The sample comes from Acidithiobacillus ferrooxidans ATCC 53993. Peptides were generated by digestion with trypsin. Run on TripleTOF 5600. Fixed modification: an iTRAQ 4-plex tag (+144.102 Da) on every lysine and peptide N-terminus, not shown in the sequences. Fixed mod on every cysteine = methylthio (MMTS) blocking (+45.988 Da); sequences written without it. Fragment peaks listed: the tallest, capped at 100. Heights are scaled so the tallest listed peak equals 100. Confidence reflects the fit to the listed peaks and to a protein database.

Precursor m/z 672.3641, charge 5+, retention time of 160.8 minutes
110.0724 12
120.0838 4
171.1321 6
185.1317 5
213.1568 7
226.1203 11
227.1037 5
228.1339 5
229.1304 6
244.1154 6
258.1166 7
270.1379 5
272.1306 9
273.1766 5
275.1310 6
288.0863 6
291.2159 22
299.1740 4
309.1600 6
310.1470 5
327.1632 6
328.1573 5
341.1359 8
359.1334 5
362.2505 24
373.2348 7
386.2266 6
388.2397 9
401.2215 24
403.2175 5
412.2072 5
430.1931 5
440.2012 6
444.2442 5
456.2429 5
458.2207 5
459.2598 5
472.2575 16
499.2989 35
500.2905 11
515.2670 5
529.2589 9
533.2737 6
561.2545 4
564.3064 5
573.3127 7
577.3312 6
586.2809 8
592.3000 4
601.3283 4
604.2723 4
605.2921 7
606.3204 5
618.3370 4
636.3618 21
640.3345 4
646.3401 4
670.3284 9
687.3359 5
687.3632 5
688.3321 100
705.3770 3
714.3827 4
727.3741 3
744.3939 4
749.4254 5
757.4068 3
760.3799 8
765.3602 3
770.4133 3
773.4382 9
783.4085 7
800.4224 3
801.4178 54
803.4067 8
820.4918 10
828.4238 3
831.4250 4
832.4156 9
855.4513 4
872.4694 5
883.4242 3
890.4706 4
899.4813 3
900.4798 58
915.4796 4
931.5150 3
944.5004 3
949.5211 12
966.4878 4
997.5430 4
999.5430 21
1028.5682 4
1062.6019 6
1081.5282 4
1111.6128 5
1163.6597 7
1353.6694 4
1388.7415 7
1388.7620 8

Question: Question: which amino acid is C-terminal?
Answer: K, that is, lysine.

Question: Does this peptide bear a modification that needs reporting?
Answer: No, none to report.

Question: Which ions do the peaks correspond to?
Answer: 110.07: immonium H, 213.16: int. IV, 291.22: y1, 327.16: int. PQT, 362.25: y2, 373.23: a3, 401.22: b3, 472.26: b4, 499.30: y3, 573.31: b5, 636.36: y4, 670.33: b6-H2O, 688.33: b6, 783.41: b7-H2O, 801.42: b7, 820.49: y6, 900.48: b8, 931.52: y7-H2O, 949.52: y7, 999.54: b9, 1062.60: y8, 1163.66: y9, 1388.76: y11

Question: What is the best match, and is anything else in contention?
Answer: GAQATDIVVLVVAADDGVMPQTIEAIHHAK
Probability correct: 99%

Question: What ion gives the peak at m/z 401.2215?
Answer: m/z 401.2215 is identified as b3, representing the first 3 residues (GAQ), charge 1+.